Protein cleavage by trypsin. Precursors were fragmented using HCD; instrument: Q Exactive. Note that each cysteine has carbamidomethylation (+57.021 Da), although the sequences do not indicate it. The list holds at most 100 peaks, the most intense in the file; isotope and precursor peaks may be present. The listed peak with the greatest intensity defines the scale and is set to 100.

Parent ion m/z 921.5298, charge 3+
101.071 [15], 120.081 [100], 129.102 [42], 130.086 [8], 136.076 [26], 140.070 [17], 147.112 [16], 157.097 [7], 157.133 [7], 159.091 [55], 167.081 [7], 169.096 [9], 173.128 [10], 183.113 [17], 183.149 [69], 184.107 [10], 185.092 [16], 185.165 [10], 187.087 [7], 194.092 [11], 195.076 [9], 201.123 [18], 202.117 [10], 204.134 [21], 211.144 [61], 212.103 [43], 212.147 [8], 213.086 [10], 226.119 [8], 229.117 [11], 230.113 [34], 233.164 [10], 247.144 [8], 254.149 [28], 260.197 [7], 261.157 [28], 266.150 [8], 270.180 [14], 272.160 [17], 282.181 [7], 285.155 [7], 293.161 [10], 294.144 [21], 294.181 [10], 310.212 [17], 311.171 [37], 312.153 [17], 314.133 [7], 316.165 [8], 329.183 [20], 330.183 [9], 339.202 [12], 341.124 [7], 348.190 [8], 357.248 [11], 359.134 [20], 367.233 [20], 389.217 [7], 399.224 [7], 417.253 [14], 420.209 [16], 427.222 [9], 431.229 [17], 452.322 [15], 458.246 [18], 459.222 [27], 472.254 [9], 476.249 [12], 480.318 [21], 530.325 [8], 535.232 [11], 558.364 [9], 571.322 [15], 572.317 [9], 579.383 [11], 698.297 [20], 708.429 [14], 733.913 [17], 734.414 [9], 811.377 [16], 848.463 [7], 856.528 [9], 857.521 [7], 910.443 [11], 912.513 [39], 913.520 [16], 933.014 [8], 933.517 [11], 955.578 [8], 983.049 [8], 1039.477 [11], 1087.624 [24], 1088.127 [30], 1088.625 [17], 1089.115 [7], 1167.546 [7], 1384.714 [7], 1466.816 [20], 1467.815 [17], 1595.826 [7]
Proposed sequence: QTVFLPLVGLVEPSELKPGDIIGVNK, confident, 99%
Mods: none; Chemical formula: C128H212N30O37; Matched intensity: 50%; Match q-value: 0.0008; Protein: 26S proteasome regulatory subunit 6A (DASC09_052740, A0AAV5QTW8); Neutral mass: 2761.568 Da
Matched peaks:
  101.071 a(1)
  120.081 imm F
  129.102 y(1)-H2O
  130.086 y(1)-NH3
  147.112 y(1)
  202.117 a(2)
  212.103 b(2)-H2O
  213.086 b(2)-NH3
  230.113 b(2)
  261.157 y(2)
  270.180 int(LVG)
  310.212 int(PLV)
  311.171 b(3)-H2O
  312.153 b(3)-NH3
  314.133 int(EPS)
  329.183 b(3)
  330.183 int(TVF-H2O)
  348.190 int(TVF)
  367.233 int(PLVG)
  399.224 y(8)-H2O²⁺
  417.253 y(4)
  458.246 b(4)-H2O
  459.222 b(4)-NH3
  476.249 b(4)
  480.318 int(PLVGL)
  530.325 y(5)
  571.322 b(5)-H2O
  572.317 b(5)-NH3
  579.383 int(PLVGLV)
  733.913 y(14)²⁺
  734.414 y(14)²⁺ isotope
  912.513 y(9)
  913.520 y(9) isotope
  933.014 y(18)²⁺
  933.517 y(18)²⁺ isotope
  955.578 b(9)
  1087.624 y(21)²⁺
  1088.127 y(21)²⁺ isotope
  1088.625 y(21)²⁺ 2nd isotope
  1466.816 y(14)
  1467.815 y(14) isotope